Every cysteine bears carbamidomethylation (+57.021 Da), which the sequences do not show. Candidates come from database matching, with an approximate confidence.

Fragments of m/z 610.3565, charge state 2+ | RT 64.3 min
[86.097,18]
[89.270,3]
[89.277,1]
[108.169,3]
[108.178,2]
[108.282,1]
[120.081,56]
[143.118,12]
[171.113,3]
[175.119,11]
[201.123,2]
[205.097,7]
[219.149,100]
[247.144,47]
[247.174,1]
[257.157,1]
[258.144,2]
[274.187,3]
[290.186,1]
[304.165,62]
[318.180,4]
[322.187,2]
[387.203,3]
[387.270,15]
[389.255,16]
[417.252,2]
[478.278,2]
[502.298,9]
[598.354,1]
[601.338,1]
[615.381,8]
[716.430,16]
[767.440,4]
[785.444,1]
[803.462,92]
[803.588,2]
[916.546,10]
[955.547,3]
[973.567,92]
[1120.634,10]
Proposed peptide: VFGISTLDIVR, 0.99
Mods: none
Molecular formula: C56H94N14O16
Bonds covered: 10 of 10
Measured neutral mass: 1218.698 Da
Order not fixed by the main ion series: none
Annotated peaks: 86.097 [L/I immonium], 120.081 [F immonium], 143.118 [int(GI-CO)], 171.113 [int(GI)], 175.119 [y1], 201.123 [int(IS)], 205.097 [int(FG)], 219.149 [a2], 247.144 [b2], 257.157 [y2-NH3], 258.144 [int(GIS)], 274.187 [y2], 304.165 [b3], 318.180 [int(FGI)], 387.270 [y3], 389.255 [a4], 417.252 [b4], 478.278 [y9-H2O^2+], 502.298 [y4], 598.354 [y5-NH3], 615.381 [y5], 716.430 [y6], 785.444 [y7-H2O], 803.462 [y7], 916.546 [y8], 973.567 [y9], 1120.634 [y10]

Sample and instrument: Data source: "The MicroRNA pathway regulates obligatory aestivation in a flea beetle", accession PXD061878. Material from Psylliodes chrysocephalus was analysed. Proteins were proteolysed with trypsin. Setup: Q Exactive, HCD.